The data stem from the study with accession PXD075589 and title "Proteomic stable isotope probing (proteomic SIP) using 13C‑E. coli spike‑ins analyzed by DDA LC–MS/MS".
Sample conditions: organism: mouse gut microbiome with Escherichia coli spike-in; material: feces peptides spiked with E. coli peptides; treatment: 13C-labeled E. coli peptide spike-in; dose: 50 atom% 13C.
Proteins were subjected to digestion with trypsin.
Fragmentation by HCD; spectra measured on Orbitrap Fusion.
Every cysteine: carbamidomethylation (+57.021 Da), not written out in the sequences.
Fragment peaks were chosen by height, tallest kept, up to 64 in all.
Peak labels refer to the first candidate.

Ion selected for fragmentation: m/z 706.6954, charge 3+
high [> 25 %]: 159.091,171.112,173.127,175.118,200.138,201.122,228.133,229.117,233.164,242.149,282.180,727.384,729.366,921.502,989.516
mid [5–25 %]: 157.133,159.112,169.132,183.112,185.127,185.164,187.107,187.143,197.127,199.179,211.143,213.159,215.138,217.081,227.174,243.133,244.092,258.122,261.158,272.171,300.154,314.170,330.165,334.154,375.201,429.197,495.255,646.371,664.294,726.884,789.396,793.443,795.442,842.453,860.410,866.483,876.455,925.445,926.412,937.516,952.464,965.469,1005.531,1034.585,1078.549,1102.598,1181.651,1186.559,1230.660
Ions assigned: 495.255: y(4), 729.366: y(6), 842.453: y(7), 989.516: y(8), 1102.598: y(9), 1230.660: y(11), 860.410: y(15)(2+), 201.122: b(2), 183.112: b(2)-H2O, 282.180: b(3)-H2O, 173.127: a(2), 242.149: int(GAL), 314.170: int(VVD)
Peptide call: LSVVDMNEGALFLPHFNSK (90%)
Mods: none
Molecular formula: C96H148N24O28S
Precursor error: +1.3 ppm
Share of listed intensity explained: 30%
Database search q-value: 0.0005
Peptide ends: one end was not made by the enzyme
Order not shown by the fragments: L1-S2, D5-E8, G9-A10, P14-H15, F16-K19